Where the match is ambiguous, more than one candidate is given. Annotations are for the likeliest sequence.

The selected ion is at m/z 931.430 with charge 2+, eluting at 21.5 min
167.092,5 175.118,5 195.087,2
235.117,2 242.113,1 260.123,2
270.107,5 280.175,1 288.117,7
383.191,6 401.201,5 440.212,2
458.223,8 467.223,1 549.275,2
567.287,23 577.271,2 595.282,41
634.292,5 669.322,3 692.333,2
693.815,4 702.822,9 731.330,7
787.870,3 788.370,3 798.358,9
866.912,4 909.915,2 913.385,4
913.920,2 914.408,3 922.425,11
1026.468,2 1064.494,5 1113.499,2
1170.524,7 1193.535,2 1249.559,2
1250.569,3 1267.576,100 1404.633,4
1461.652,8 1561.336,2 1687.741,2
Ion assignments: 175.118 y1, 467.223 y3, 669.322 y5, 798.358 y6, 913.385 y7, 1026.468 y8, 1113.499 y9, 1170.524 y10, 1267.576 y11, 634.292 y11 2+, 1404.633 y12, 702.822 y12 2+, 1461.652 y13, 731.330 y13 2+, 787.870 y14 2+, 866.912 y16 2+, 288.117 b3, 401.201 b4, 458.223 b5, 595.282 b6, 692.333 b7, 1064.494 b11, 1193.535 b12, 1687.741 b16, 1249.559 y11-H2O, 693.815 y12-H2O 2+, 270.107 b3-H2O, 383.191 b4-H2O, 440.212 b5-H2O, 577.271 b6-H2O, 260.123 a3, 567.287 a6, 922.425 precursor-H2O 2+, 167.092 int GH-CO, 195.087 int GH, 235.117 int HP, 242.113 int PGS, 788.370 y14 2+ isotope
Candidate sequences:
  [Acetyl]-SGTLGHPGSLDETTYER [99%]
Formula: C78H120N22O31
Calculated monoisotopic mass: 1860.8490 Da
Share of listed intensity explained: 96%
Backbone bonds with an ion: 13 of 16
Protein's organism: Homo sapiens
Stretches of unproven order: G2-T3, Y15-E16

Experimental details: Species sampled: Homo sapiens. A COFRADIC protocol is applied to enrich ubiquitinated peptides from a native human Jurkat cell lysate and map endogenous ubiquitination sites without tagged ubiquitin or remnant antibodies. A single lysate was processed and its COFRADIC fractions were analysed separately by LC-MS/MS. Digested with trypsin. Frag. method: HCD.